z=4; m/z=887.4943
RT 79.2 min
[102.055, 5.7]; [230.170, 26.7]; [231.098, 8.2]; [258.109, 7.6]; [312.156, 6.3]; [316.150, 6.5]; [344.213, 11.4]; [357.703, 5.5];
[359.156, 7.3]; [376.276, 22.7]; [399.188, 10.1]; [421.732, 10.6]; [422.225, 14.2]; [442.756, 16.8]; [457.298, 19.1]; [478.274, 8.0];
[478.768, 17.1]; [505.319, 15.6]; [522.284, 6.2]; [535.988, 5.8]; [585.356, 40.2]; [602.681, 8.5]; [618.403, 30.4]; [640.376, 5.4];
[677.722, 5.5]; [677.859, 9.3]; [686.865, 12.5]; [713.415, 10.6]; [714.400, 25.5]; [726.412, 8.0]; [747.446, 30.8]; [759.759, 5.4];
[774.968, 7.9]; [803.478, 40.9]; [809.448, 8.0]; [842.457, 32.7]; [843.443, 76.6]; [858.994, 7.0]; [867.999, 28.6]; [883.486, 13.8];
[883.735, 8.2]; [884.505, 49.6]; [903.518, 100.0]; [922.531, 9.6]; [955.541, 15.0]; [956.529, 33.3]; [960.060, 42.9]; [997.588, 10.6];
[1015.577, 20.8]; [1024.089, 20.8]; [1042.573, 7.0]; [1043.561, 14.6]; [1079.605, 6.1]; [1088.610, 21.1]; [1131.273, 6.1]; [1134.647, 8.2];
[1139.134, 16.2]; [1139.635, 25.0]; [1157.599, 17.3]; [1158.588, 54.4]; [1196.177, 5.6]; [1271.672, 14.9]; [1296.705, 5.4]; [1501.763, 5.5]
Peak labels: Imm-E (102.055); tag ion (230.170); internal TE (231.098); internal QE (258.109); internal ISD (316.150); b1 (344.213); internal TEQ (359.156); y1 (376.276); y5²⁺ (442.756); b2 (457.298); y2 (505.319); y10³⁺ (535.988); b3 (585.356); y12³⁺ (602.681); y3 (618.403); y13³⁺ (640.376); b4 (713.415); y4 (747.446); y16³⁺ (759.759); y9²⁺ (774.968); y10²⁺ (803.478); b5 (842.457); y11-H2O²⁺ (858.994); y11²⁺ (867.999); y5 (884.505); y12²⁺ (903.518); b6 (955.541); y13²⁺ (960.060); y6 (997.588); y14-NH3²⁺ (1015.577); y14²⁺ (1024.089); b7 (1042.573); y15-H2O²⁺ (1079.605); y15²⁺ (1088.610); y7 (1134.647); y16²⁺ (1139.134); y16²⁺ M+1 (1139.635); b8 (1157.599); y19²⁺ (1296.705)
Best match: (+229.16)-NLQQEISDLTEQIAEGGK(+229.16)HIHELEK(+229.16)
How sure: secure, 99%
Chemical formula: C146[13C]12H259N38[15N]3O50; Precursor mass error: +5.2 ppm; Intensity explained: 66%; Cleavages seen: 23 of 24; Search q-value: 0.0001; Precursor neutral mass: 3545.948 Da; Residues whose order the peaks leave open: G17-K18

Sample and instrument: The sample analysed here came from Mus musculus. Sample conditions: strain: C57BL/6J; material: quadriceps muscle; extract: TiO2 phosphopeptide enrichment (acetyl-lysine flow-through); sex: male; mixed groups: young, aged, aged + Corylin, pooled reference. The proteins had been digested by trypsin. Run on Orbitrap Fusion Lumos.